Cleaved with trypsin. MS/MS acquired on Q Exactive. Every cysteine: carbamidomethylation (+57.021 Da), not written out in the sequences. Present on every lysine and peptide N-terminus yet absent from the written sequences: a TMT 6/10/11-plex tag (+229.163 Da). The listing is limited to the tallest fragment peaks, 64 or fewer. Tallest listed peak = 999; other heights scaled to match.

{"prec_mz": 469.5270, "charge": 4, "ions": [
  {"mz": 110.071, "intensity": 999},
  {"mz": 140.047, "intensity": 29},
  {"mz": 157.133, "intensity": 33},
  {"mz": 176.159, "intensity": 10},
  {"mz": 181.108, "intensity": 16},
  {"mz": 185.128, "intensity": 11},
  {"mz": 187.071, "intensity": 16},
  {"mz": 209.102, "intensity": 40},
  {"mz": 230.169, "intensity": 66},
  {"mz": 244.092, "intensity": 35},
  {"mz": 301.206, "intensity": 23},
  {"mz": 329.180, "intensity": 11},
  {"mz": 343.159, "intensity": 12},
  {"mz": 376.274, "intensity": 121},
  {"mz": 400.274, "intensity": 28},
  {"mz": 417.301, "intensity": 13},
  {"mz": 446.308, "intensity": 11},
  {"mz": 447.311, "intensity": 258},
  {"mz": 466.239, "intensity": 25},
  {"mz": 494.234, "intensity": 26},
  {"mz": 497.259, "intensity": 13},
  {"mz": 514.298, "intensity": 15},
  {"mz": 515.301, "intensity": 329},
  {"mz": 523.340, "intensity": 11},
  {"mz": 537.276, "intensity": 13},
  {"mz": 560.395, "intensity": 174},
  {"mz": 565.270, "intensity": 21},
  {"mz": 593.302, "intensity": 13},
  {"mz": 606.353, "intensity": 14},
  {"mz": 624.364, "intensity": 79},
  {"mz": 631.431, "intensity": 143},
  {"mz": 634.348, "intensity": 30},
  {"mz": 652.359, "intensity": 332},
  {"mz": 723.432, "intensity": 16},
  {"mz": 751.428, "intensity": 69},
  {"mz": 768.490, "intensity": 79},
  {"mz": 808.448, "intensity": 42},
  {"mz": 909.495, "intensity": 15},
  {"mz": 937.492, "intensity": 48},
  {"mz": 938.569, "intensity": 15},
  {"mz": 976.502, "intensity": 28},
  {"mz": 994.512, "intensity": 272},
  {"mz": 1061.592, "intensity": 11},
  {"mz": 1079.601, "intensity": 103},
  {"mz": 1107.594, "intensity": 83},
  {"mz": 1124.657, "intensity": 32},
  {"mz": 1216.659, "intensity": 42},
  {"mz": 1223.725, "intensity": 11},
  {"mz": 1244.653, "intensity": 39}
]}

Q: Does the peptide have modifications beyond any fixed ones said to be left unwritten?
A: No, nothing to report.

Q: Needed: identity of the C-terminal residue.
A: The residue is lysine (K).

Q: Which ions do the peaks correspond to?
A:
- 110.071: Imm-H
- 157.133: internal AL-CO
- 181.108: internal HA-CO
- 185.128: internal AL
- 187.071: internal GE
- 209.102: internal HA
- 230.169: whole tag
- 244.092: internal GEG
- 301.206: b1
- 343.159: internal VGEG
- 376.274: y1
- 400.274: b2
- 447.311: y2
- 515.301: b3
- 560.395: y3
- 624.364: a4
- 631.431: y4
- 634.348: b4-H2O
- 652.359: b4
- 723.432: a5
- 751.428: b5
- 768.490: y5
- 808.448: b6
- 909.495: a7
- 937.492: b7
- 976.502: b8-H2O
- 994.512: b8
- 1079.601: a9
- 1107.594: b9
- 1124.657: y9
- 1216.659: a10
- 1223.725: y10
- 1244.653: b10

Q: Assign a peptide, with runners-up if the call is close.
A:
1. AVDHVGEGLHALAK (confidence 0.99)